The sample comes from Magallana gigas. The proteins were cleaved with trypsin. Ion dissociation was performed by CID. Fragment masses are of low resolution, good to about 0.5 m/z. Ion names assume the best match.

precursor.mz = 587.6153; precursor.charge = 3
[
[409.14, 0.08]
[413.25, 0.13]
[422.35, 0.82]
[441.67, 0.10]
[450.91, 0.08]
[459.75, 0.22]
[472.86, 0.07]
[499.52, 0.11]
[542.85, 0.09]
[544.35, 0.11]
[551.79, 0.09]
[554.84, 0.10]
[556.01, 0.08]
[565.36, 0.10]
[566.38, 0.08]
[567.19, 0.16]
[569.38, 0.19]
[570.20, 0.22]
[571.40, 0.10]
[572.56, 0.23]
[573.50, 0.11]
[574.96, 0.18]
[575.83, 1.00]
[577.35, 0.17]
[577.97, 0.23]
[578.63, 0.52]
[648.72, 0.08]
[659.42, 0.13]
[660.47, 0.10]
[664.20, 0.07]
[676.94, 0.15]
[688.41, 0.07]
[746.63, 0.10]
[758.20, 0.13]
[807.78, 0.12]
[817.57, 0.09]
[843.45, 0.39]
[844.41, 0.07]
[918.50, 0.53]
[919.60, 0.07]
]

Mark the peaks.
y5 659.42, y7 +PS 843.45, y7++ 422.35, y8++ +T 472.86, b6 688.41, b7 +E 817.57, b8 +T 918.50, b8++ 459.75, b10++ +PS 551.79, b12++ +SY 676.94, b8-H2O++ 450.91, b9-H2O++ 499.52, b10-H2O++ 542.85, y7 isotope 844.41, b8 isotope 919.60

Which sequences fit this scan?
KDLTTEETPSSYSFR 99%

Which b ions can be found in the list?
b6, b7, b8, b10 and b12.

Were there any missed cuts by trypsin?
Total missed: 1 (after K1).